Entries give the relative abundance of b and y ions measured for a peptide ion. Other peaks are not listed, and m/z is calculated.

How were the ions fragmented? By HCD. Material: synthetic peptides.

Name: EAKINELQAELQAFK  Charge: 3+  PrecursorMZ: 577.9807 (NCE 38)
• [147.1128] 599 <y1>
• [183.1128] 110 <y3^2+>
• [201.0870] 290 <b2>
• [294.1812] 490 <y2>
• [329.1819] 90 <b3>
• [365.2183] 669 <y3>
• [493.2769] 609 <y4>
• [556.3090] 170 <b5>
• [606.3610] 699 <y5>
• [685.3515] 190 <b6>
• [735.4036] 539 <y6>
• [798.4356] 110 <b7>
• [806.4407] 999 <y7>
• [934.4993] 190 <y8>
• [1047.5834] 60 <y9>

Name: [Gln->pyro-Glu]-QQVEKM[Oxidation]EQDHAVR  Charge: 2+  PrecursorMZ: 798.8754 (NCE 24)
• [175.1190] 290 <y1>
• [240.0979] 70 <b2>
• [274.1874] 160 <y2>
• [339.1663] 160 <b3>
• [345.2245] 160 <y3>
• [468.2089] 70 <b4>
• [482.2834] 999 <y4>
• [501.2271] 60 <y8^2+>
• [565.2746] 589 <y9^2+>
• [596.3038] 70 <b5>
• [597.3104] 100 <y5>
• [629.7959] 370 <y10^2+>
• [679.3301] 210 <y11^2+>
• [725.3689] 180 <y6>
• [854.4115] 270 <y7>
• [872.3818] 110 <b7>
• [1001.4469] 340 <y8>
• [1115.4674] 579 <b9>
• [1129.5419] 70 <y9>
• [1258.5845] 90 <y10>
• [1422.6318] 100 <b12>

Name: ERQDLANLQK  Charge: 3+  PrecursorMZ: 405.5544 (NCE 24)
• [147.1128] 80 <y1>
• [251.6528] 30 <y4^2+>
• [265.1219] 80 <b4^2+>
• [275.1714] 120 <y2>
• [286.1510] 30 <b2>
• [287.1714] 30 <y5^2+>
• [321.6639] 60 <b5^2+>
• [357.1825] 30 <b6^2+>
• [388.2554] 180 <y3>
• [414.2096] 40 <b3>
• [470.7460] 10 <b8^2+>
• [502.2984] 699 <y4>
• [529.2365] 999 <b4>
• [543.3067] 20 <y9^2+>
• [573.3355] 779 <y5>
• [642.3206] 420 <b5>
• [686.4196] 30 <y6>
• [713.3577] 90 <b6>
• [827.4006] 50 <b7>
• [940.4847] 10 <b8>

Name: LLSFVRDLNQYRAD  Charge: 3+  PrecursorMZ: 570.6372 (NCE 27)
• [227.1754] 100 <b2>
• [314.2074] 10 <b3>
• [524.2463] 10 <y4>
• [575.7836] 10 <y9^2+>
• [625.3178] 40 <y10^2+>
• [698.8521] 70 <y11^2+>
• [742.3680] 999 <y12^2+>
• [798.9101] 140 <y13^2+>

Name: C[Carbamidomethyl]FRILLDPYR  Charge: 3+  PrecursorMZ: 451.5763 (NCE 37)
• [175.1190] 290 <y1>
• [218.1212] 100 <y3^2+>
• [232.6074] 60 <b3^2+>
• [289.1494] 40 <b4^2+>
• [308.1064] 20 <b2>
• [338.1823] 130 <y2>
• [345.6914] 10 <b5^2+>
• [435.2350] 999 <y3>
• [464.2075] 370 <b3>
• [523.3113] 10 <y8^2+>
• [550.2620] 90 <y4>
• [577.2915] 250 <b4>
• [596.8455] 10 <y9^2+>
• [690.3755] 190 <b5>
• [803.4597] 20 <b6>
• [918.4866] 30 <b7>

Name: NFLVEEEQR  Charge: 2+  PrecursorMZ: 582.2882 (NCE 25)
• [175.1190] 40 <y1>
• [262.1186] 599 <b2>
• [303.1775] 60 <y2>
• [375.2027] 729 <b3>
• [395.1905] 20 <y6^2+>
• [432.2201] 60 <y3>
• [451.7325] 50 <y7^2+>
• [474.2711] 100 <b4>
• [525.2667] 40 <y8^2+>
• [561.2627] 160 <y4>
• [603.3137] 20 <b5>
• [690.3053] 709 <y5>
• [789.3737] 999 <y6>
• [902.4578] 809 <y7>

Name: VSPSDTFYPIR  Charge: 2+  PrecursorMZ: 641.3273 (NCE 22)
• [187.1077] 40 <b2>
• [385.2558] 30 <y3>
• [548.2771] 999 <y9^2+>
• [591.7931] 90 <y10^2+>
• [695.3875] 20 <y5>
• [796.4352] 20 <y6>
• [911.4622] 20 <y7>
• [998.4942] 20 <y8>
• [1095.5470] 80 <y9>